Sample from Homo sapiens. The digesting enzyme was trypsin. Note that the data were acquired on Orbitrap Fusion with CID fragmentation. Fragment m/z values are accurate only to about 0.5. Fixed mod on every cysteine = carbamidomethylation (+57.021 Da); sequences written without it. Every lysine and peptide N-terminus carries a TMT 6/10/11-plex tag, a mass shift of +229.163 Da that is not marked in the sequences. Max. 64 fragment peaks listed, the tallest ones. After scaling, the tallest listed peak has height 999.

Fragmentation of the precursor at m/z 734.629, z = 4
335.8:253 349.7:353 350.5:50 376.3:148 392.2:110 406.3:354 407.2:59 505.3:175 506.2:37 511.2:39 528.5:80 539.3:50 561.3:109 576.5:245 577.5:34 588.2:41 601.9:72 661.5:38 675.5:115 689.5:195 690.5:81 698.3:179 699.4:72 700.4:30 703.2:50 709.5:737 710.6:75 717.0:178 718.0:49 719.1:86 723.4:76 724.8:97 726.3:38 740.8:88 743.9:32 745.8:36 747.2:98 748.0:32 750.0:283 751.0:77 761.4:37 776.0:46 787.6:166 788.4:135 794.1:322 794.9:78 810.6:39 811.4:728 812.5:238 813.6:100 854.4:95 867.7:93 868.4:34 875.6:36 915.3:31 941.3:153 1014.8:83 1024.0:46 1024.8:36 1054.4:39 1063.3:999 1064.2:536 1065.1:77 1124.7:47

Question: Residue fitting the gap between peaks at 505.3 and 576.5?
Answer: The two peaks differ by 71.2; this matches alanine (A), residue mass 71.0.

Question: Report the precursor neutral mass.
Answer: Result 2934.487 Da; calc: (m/z − 1.00728) × 4.

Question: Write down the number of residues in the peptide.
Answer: 21 amino acid residues.

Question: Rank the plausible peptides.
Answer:
- NCGHIPFFFPTQGHDYVLAEK: 0.99

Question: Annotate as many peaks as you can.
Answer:
376.3 y1 +K
505.3 y2 +E
576.5 y3 +A
689.5 y4 +L
794.1 y12++
867.7 y13++ +F
941.3 y14++ +F
1014.8 y15++ +F
1063.3 y16++ +P
709.5 y16+++
561.3 b3 +NCG
698.3 b4 +H
349.7 b4++
811.4 b5 +I
406.3 b5++
601.9 b8++ +PFF
675.5 b9++ +F
717.0 b16+++
750.0 b17+++ +V
787.6 b18+++ +L
854.4 b20+++ +AE
506.2 y2 isotope
577.5 y3 isotope
690.5 y4 isotope
699.4 b4 isotope
812.5 b5 isotope

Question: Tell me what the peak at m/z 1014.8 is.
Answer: m/z 1014.8 is assigned as y15++, that is, the last 15 residues (FFFPTQGHDYVLAEK), charge 2+.

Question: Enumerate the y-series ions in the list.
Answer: y1, y2, y3, y4, y12, y13, y14, y15 and y16.

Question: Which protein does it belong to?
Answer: Activating signal cointegrator 1 complex subunit 3 (ASCC3, Q8N3C0), residues 741 to 761.